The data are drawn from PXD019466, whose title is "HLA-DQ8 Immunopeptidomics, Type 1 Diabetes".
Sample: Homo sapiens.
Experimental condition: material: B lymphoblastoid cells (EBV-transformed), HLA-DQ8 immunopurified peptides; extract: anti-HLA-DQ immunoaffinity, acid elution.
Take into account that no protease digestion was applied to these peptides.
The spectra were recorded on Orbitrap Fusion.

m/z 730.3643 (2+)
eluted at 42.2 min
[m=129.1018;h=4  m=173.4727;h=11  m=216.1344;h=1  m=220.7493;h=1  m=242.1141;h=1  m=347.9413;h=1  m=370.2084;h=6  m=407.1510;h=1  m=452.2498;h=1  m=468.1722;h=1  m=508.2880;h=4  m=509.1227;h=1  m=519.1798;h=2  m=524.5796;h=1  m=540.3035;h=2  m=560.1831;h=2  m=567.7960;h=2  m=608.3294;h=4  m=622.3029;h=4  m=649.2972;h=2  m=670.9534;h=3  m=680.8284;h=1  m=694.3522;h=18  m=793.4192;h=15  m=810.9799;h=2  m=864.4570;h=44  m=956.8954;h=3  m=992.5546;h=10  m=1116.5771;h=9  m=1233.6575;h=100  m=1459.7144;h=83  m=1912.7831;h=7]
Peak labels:
ion	m/z
y4	508.2880
y6 +AD	694.3522
y7 +V	793.4192
y8 +A	864.4570
y9 +K	992.5546
y12 +PGS	1233.6575
b5	468.1722
y12-H2O^2	608.3294
b7-H2O	649.2972
prec	1459.7144
int(SK)	216.1344
int(PGS)	242.1141
int(PGSK)	370.2084
Plausible peptides: {"[Gln->pyro-Glu]-QDPGSKAVADRYAV": "almost certain, 99%"}
Modifications: cyclisation to pyroglutamate on the N-terminus
Chemical formula: C63H98N18O22
Precursor error: +2.6 ppm
Backbone bonds with an ion: 6 of 13
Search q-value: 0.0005
Organism: Homo sapiens
Observed mass: 1458.714 Da
Residues the ladder does not order: Q1-D2, P3-S5, A9-D10, R11-V14